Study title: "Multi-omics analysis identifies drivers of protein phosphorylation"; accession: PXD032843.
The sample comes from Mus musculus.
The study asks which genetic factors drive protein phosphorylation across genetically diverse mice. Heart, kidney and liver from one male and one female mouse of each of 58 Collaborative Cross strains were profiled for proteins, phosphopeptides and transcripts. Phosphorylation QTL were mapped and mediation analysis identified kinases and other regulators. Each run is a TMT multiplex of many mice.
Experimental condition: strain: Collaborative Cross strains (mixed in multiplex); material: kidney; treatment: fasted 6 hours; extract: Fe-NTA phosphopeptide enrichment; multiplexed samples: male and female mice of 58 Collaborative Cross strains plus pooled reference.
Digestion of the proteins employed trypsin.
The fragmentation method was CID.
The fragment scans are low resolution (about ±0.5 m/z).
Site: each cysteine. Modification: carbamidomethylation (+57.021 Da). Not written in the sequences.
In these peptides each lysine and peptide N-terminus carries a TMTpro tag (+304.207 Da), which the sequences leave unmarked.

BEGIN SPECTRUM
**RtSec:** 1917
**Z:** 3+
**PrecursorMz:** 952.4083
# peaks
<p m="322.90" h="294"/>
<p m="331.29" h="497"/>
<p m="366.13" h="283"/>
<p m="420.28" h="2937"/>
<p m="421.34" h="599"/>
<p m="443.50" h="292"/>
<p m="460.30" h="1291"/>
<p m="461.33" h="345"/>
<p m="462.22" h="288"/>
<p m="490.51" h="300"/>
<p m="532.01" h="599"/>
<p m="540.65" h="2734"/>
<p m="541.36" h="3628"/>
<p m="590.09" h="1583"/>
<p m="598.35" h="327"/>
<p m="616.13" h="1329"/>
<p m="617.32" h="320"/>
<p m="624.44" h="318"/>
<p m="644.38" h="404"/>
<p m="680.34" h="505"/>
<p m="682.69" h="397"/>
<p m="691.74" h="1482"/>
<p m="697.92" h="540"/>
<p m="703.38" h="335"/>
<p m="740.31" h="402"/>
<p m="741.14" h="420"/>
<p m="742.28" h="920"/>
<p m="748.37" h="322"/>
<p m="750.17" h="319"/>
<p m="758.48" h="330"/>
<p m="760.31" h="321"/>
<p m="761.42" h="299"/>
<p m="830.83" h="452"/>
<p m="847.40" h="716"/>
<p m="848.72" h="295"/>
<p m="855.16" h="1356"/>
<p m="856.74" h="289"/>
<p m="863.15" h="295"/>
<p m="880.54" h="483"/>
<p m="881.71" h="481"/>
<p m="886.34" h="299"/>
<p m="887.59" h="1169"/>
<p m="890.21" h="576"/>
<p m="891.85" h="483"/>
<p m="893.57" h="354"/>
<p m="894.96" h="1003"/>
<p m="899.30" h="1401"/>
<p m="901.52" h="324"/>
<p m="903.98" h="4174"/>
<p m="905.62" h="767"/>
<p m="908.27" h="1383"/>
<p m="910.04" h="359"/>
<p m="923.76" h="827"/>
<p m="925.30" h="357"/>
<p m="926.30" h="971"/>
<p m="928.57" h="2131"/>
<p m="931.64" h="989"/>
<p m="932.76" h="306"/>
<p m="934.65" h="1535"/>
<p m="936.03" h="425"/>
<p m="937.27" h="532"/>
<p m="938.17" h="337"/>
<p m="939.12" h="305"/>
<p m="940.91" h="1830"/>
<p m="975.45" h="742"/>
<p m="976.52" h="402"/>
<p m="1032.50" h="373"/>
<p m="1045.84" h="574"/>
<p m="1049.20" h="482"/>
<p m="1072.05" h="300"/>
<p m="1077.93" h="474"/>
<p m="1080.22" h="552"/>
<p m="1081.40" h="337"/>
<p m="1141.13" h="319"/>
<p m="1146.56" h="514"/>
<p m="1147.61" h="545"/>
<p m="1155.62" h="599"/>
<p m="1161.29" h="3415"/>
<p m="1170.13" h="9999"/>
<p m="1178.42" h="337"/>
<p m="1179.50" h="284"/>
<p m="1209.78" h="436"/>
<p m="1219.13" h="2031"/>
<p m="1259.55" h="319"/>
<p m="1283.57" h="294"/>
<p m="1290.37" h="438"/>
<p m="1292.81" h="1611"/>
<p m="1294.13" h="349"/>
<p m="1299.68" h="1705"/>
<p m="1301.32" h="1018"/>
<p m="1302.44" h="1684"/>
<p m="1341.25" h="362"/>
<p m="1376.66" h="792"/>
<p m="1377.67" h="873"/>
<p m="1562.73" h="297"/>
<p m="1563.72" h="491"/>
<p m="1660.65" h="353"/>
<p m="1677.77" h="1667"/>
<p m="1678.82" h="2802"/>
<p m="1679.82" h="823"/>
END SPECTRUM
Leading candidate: DPVSGSGAGNTEWDTGYDS(+79.97)DERR
Estimated confidence: 0.98
Modifications: phosphorylation on S19; Calculated monoisotopic mass: 2854.2004 Da; Observed mass: 2854.203 Da; Order not fixed by the main ion series: V3-S4, G5-S6, G7-A8, T15-D18
Peak identities: y(21)²⁺ 1170.13, b(1) 420.28, y(9)-H3PO4²⁺ 540.65, y(15)²⁺ 940.91, b(14) 1677.77, y(13)²⁺ 855.16, y(3) 460.30, y(5) 742.28, b(12) 1376.66, b(8) 975.45, b(6) 847.40, b(1) iso1 421.34, b(10) 1146.56, y(2) 331.29, y(15)-H3PO4²⁺ 891.85, y(5)-H3PO4 644.38, y(11)²⁺ 740.31, b(9) 1032.50, b(22)²⁺ 1341.25, y(3) iso1 461.33, y(9) 1178.42, b(4) 703.38, b(19)²⁺ 1141.13, b(11)²⁺ 624.44, b(13) 1562.73, y(9) iso1 1179.50